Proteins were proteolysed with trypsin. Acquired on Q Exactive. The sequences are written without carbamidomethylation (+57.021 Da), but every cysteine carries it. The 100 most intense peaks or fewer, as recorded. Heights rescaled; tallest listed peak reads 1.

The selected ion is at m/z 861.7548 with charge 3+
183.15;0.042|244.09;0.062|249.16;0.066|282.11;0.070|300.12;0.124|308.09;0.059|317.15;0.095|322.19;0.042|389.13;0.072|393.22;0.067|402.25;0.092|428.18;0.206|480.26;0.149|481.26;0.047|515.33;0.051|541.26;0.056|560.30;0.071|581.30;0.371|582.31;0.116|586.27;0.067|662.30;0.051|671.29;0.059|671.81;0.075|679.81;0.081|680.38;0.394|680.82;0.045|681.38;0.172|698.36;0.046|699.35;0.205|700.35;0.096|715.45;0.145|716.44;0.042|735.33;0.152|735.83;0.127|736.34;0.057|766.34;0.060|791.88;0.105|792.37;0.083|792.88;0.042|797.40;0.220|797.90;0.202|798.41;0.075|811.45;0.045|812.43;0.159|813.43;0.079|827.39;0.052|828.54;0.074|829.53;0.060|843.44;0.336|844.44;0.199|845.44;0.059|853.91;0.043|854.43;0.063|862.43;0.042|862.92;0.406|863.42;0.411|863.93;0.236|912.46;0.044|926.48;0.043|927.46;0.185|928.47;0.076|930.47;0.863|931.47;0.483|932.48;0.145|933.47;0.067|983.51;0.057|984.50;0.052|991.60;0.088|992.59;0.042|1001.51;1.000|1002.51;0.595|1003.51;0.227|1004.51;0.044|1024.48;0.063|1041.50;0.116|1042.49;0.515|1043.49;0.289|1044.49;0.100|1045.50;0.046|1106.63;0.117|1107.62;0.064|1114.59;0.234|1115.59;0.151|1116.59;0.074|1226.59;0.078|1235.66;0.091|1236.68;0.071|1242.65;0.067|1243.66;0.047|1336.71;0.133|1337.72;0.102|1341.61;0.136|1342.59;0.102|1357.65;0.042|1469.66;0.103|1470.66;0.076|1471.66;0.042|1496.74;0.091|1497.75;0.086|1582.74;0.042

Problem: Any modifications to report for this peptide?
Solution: Yes, the peptide has deamidation on N5.

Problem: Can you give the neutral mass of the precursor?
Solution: Using (m/z − 1.00728) × 3, the mass is 2582.243 Da.

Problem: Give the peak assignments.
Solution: {"244.09": "internal-DQ", "249.16": "a2", "282.11": "internal-DPS-H2O", "300.12": "internal-DPS", "322.19": "y2", "393.22": "y3", "428.18": "internal-PSDQ", "480.26": "y4", "481.26": "y4 13C", "541.26": "internal-PSDQL", "581.30": "y5", "582.31": "y5 13C", "586.27": "b5", "662.30": "b12-H2O 2+", "680.38": "y6", "681.38": "y6 13C", "699.35": "b6", "700.35": "b6 13C", "735.33": "b13 2+", "735.83": "b13 2+ 13C", "736.34": "b13 2+ 13C2", "791.88": "b14 2+", "792.37": "b14 2+ 13C", "792.88": "b14 2+ 13C2", "812.43": "b7", "813.43": "b7 13C", "827.39": "b15 2+", "843.44": "y7", "844.44": "y7 13C", "845.44": "y7 13C2", "912.46": "y8-H2O", "927.46": "b8", "928.47": "b8 13C", "930.47": "y8", "931.47": "y8 13C", "932.48": "y8 13C2", "933.47": "y8 13C3", "983.51": "y9-H2O", "1001.51": "y9", "1002.51": "y9 13C", "1003.51": "y9 13C2", "1004.51": "y9 13C3", "1024.48": "b9-H2O", "1042.49": "b9", "1043.49": "b9 13C", "1044.49": "b9 13C2", "1045.50": "b9 13C3", "1114.59": "y10", "1115.59": "y10 13C", "1116.59": "y10 13C2", "1242.65": "y11", "1243.66": "y11 13C", "1341.61": "b12", "1469.66": "b13", "1470.66": "b13 13C", "1471.66": "b13 13C2", "1582.74": "b14"}

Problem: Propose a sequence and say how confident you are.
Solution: YIGHN[Deamidated]IIDDPSDQLASYVTSAFR
Probability: 98%
Competing matches: -